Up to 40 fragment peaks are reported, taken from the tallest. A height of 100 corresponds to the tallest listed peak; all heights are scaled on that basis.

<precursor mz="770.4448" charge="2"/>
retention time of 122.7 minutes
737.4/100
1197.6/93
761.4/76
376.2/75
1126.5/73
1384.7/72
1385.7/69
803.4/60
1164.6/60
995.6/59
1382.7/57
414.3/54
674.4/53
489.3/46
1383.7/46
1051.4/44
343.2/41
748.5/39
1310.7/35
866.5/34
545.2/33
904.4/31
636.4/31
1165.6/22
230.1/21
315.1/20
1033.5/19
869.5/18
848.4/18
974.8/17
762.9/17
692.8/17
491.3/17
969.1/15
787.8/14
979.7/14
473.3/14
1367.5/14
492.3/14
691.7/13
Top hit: [TMT6plex]-LAMEETFLK[TMT6plex] (near certain)
Calculated monoisotopic mass: 1538.8784 Da | Explained intensity: 67% | Bond coverage: 8 of 8 | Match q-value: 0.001 | Protein match: Atlastin-1 (ATL1, Q8WXF7) | Residues: 199-207 | Residues whose order the peaks leave open: none
Ion assignments: 737.4 y4, 1197.6 y8, 761.4 precursor-H2O(2+), 376.2 y1, 1126.5 y7, 803.4 b5, 1164.6 b8, 995.6 y6, 414.3 b2, 674.4 b4, 489.3 y2, 1051.4 b7, 343.2 b1, 866.5 y5, 545.2 b3, 904.4 b6, 636.4 y3, 1165.6 b8 13C, 315.1 a1, 1033.5 b7-H2O, 848.4 y5-H2O

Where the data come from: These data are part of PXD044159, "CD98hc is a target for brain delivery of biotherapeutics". In terms of species, the sample is from Homo sapiens. Peptides were produced with trypsin as the protease. Instrument: Orbitrap Fusion; fragmentation: CID. Low-resolution MS/MS; allow 0.5 m/z on fragment masses.